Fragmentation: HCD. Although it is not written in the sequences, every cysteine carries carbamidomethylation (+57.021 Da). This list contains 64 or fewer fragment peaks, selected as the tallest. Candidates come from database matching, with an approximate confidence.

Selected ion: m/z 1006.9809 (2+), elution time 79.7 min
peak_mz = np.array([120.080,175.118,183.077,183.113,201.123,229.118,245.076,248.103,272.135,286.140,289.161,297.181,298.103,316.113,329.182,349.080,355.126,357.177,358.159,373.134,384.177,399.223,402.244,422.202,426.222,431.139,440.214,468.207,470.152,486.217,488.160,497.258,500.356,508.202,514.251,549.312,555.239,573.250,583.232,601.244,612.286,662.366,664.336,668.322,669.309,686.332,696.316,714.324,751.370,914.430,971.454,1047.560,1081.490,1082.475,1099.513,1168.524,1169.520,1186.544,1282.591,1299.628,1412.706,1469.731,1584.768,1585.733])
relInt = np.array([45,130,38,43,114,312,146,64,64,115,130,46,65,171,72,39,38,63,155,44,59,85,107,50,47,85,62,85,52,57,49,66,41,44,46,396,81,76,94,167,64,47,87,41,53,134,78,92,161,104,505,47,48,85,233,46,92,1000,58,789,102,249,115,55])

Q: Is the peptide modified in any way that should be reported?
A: The answer is no.

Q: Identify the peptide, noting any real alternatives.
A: LDEADGLLSQGYSDFINR [99%]

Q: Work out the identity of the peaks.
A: 120.080 imm. F | 175.118 y_1 | 201.123 a_2 | 229.118 b_2 | 245.076 int(DE) | 272.135 y_2-NH3 | 286.140 int(DGL) | 289.161 y_2 | 298.103 int(DEA-H2O) | 316.113 int(DEA) | 329.182 int(LSQ) | 357.177 int(ADGL) | 358.159 b_3 | 373.134 int(EADG) | 399.223 int(DGLL) | 402.244 y_3 | 431.139 int(DEAD) | 549.312 y_4 | 573.250 a_6 | 583.232 b_6-H2O | 601.244 b_6 | 664.336 y_5 | 686.332 a_7 | 696.316 b_7-H2O | 714.324 b_7 | 751.370 y_6 | 971.454 y_8 | 1099.513 b_11 | 1168.524 y_10-H2O | 1169.520 y_10-NH3 | 1186.544 y_10 | 1282.591 y_11-NH3 | 1299.628 y_11 | 1412.706 y_12 | 1469.731 y_13 | 1584.768 y_14

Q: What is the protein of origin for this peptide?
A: ATP-dependent RNA helicase DDX1 (DDX1, Q92499), residues 369 to 386.